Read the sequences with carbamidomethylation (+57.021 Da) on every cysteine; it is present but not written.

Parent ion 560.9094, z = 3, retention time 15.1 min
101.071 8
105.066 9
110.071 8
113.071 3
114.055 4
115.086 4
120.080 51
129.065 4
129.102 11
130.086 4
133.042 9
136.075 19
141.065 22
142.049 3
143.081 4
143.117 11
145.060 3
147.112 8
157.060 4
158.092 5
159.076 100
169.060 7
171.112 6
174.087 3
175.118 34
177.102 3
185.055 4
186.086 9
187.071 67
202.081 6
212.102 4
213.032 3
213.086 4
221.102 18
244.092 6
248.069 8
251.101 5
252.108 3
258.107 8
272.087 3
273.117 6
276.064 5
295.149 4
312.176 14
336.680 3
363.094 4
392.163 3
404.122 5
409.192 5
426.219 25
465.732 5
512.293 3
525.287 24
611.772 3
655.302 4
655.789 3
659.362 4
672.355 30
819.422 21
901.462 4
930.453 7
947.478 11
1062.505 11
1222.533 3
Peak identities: 175.118 y1, 312.176 y2, 426.219 y3, 525.287 y4, 672.355 y5, 336.680 y5 2+, 819.422 y6, 947.478 y7, 1062.505 y8, 1222.533 y9, 611.772 y9 2+, 187.071 b2, 258.107 b3, 158.092 y1-NH3, 295.149 y2-NH3, 409.192 y3-NH3, 930.453 y7-NH3, 465.732 y7-NH3 2+, 169.060 b2-H2O, 159.076 a2, 115.086 internal AA-CO, 143.081 internal AA, 174.087 internal NS-CO, 186.086 internal AN, 202.081 internal NS, 244.092 internal DQ, 248.069 internal SC, 252.108 internal NH, 273.117 internal ANS, 276.064 internal CD, 363.094 internal SCD, 404.122 internal CDQ, 101.071 imm(Q), 110.071 imm(H), 120.080 imm(F), 133.042 imm(C(cam))
Plausible peptides: {"DAANSCDQFFVNHR": 0.99}
Mods: only the fixed ones; Elemental formula: C70H101N23O24S; Calculated monoisotopic mass: 1679.7111 Da; Precursor error: -2.8 ppm; Bonds covered: 11 of 13; Precursor neutral mass: 1679.706 Da; Order not fixed by the main ion series: D1-A2, N4-S5

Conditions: Protease for the digest: trypsin. Instrument: Q Exactive HF, HCD.